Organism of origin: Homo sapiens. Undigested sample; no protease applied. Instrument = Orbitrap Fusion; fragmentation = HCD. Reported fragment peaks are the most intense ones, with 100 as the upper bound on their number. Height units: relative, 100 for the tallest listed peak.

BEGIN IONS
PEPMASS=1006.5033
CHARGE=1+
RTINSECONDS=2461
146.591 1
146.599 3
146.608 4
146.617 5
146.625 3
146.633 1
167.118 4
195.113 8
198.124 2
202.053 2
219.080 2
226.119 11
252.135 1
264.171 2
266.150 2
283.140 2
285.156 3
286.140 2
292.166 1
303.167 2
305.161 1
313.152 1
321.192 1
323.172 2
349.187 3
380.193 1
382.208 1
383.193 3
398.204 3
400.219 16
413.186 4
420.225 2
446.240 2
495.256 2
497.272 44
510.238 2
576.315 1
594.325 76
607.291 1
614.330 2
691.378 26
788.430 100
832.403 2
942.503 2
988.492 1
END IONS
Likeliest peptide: AM[+15.9949]PPPPPQGV, 99%
Mods: oxidation on M2
Elemental formula: C45H71N11O13S
Theoretical neutral mass: 1005.4954 Da
Bonds covered: 7 of 9
Residues the ladder does not order: A1-M2, G9-V10
Fragment matches:
y8	788.430
y6	594.325
y5	497.272
y7	691.378
y4	400.219
int. PQ	226.119
int. PP	195.113
int. PP-CO	167.118
b4	413.186
b4-CH4SO	349.187
y3-H2O	285.156
int. PPQ	323.172
b2	219.080
b5	510.238
p-CH4SO	942.503
b5-CH4SO	446.240
int. PPPQ	420.225
y3	303.167
int. PQG	283.140
int. PPPPPQ	614.330
b8	832.403
int. PQ-CO	198.124
int. PPP	292.166
y4-H2O	382.208
int. PPQG	380.193
b3-CH4SO	252.135
b6	607.291
p-H2O	988.492